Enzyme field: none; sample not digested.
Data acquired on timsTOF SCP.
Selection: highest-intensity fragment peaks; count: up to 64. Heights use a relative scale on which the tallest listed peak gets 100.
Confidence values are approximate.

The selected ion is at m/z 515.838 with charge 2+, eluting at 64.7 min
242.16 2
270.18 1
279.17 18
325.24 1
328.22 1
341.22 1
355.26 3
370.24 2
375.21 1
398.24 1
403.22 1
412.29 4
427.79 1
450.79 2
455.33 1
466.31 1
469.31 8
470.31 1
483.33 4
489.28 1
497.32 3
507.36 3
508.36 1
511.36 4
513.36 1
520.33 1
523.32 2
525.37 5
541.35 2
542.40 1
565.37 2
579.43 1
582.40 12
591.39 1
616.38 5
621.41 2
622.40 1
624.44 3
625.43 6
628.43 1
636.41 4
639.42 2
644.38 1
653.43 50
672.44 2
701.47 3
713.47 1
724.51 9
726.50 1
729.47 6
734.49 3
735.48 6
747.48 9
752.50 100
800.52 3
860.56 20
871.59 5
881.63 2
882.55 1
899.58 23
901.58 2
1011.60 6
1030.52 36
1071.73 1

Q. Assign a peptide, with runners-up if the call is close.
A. GILKLQVFL
Estimated confidence: near certain, 99%

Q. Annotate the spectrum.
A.
279.17	y2
341.22	internal LQV
370.24	internal KLQ
375.21	internal QVF
412.29	b4
469.31	internal KLQV
470.31	internal KLQV isotope
483.33	internal LKLQ
489.28	y4-NH3
507.36	b5-H2O
508.36	b5-NH3
525.37	b5
636.41	b6-NH3
653.43	b6
724.51	a7
734.49	b7-H2O
735.48	b7-NH3
747.48	y6
752.50	b7
860.56	y7
871.59	a8
882.55	b8-NH3
899.58	b8

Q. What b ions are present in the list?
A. b4, b5, b6, b7 and b8.

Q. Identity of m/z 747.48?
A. m/z 747.48 corresponds to y6, i.e. the last 6 residues (KLQVFL), charge 1+.

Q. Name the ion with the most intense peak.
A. m/z 752.50 represents b7, namely the first 7 residues (GILKLQV), charge 1+.

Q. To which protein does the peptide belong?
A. Islet amyloid polypeptide (IAPP, P10997), residues 2 to 10.